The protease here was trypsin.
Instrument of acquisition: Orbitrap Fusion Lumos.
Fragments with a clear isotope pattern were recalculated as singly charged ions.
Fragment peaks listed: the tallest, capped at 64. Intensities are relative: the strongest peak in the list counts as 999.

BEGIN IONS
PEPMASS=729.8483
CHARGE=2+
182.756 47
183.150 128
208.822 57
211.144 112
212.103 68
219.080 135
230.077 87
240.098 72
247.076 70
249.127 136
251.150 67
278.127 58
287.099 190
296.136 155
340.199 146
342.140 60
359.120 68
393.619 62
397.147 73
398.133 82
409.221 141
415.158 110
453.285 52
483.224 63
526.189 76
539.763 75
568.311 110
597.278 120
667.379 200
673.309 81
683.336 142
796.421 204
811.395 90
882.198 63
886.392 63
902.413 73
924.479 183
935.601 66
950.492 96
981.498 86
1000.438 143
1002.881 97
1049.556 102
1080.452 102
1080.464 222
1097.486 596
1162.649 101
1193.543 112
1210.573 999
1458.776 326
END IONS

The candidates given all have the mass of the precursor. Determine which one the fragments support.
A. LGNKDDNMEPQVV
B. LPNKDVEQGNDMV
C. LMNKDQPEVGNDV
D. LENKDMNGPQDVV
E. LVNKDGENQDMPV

LPNKDVEQGNDMV, option B. b and y ions matched in the spectrum: 1 for A, 10 for B, 1 for C, 2 for D and 1 for E.

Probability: 99%
Peaks accounted for: 249.13 -> y2 | 673.31 -> y12^2+ | 211.14 -> b2 | 453.29 -> b4 | 568.31 -> b5 | 667.38 -> b6 | 796.42 -> b7 | 924.48 -> b8 | 981.50 -> b9 | 1210.57 -> b11 | 539.76 -> b10-NH3^2+ | 1193.54 -> b11-NH3 | 597.28 -> b11-NH3^2+ | 183.15 -> a2 | 287.10 -> internal-GND | 340.20 -> internal-PNK | 415.16 -> internal-QGND | 683.34 -> internal-PNKDVE